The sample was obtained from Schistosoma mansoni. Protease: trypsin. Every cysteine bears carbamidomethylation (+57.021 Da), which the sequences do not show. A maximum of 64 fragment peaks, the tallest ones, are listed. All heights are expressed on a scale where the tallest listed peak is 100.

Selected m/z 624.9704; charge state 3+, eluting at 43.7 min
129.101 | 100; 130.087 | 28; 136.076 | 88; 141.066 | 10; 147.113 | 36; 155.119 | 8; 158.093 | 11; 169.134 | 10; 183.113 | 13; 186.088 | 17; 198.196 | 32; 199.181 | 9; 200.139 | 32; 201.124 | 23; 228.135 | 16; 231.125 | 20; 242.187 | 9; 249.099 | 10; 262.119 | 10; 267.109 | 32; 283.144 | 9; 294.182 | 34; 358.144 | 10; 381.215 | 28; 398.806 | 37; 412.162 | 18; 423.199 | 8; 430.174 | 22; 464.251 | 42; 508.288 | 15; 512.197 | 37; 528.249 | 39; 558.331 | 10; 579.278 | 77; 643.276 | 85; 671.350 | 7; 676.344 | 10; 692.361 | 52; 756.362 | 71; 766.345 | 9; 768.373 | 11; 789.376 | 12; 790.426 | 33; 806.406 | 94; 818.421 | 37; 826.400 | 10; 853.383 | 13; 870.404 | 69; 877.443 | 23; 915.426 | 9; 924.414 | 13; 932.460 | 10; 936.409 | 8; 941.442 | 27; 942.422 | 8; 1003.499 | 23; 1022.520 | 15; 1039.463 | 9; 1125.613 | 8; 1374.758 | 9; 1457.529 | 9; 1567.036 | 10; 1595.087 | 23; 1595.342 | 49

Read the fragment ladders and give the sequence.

Precursor (3+) at m/z 624.9704: neutral mass 1871.889 Da.

From a start of water plus a proton (19.018), the y ions read from the C-terminal end:
y1 147.113: +128.095 = K
y2 294.182: +147.069 = F
y3 381.215: +87.033 = S
y4 528.249: +147.034 = M(+15.99)
y5 643.276: +115.027 = D
y6 756.362: +113.086 = L/I
y7 870.404: +114.042 = N
y8 941.442: +71.038 = A
The whole peptide (MH+) lies 931.45 above the last y ion, matching unidentified residues

Start at 1.007 (a proton) and follow the b series from the N-terminus:
b2 242.187: +241.180 = a gap (could be K + L/I, in either order)
b4 508.288: +266.101 = a gap (could be E + H, in either order)
b5 671.350: +163.062 = Y
b6 818.421: +147.071 = F
b7 932.460: +114.039 = N
b8 1003.499: +71.039 = A

Together the steps give (241.180 Da)(266.101 Da)YFNANLDM(ox)SFK, with each open stretch written as its mass. I and L are not distinguished.

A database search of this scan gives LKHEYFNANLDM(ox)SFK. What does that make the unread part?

Gap 241.180 -> LK (241.179)
Gap 266.101 -> HE (266.102)
Its calculated mass is 1871.888 Da, and the precursor gives 1871.889.

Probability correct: 99%
Peak identities:
m/z 129.101: y1-H2O
m/z 130.087: y1-NH3
m/z 136.076: imm. Y
m/z 147.113: y1
m/z 242.187: b2
m/z 294.182: y2
m/z 381.215: y3
m/z 412.162: internal HEY-H2O
m/z 430.174: internal HEY
m/z 464.251: y4-CH4SO
m/z 508.288: b4
m/z 528.249: y4
m/z 579.278: y5-CH4SO
m/z 643.276: y5
m/z 671.350: b5
m/z 692.361: y6-CH4SO
m/z 756.362: y6
m/z 790.426: a6
m/z 806.406: y7-CH4SO
m/z 818.421: b6
m/z 853.383: y7-NH3
m/z 870.404: y7
m/z 877.443: y8-CH4SO
m/z 924.414: y8-NH3
m/z 932.460: b7
m/z 941.442: y8
m/z 1003.499: b8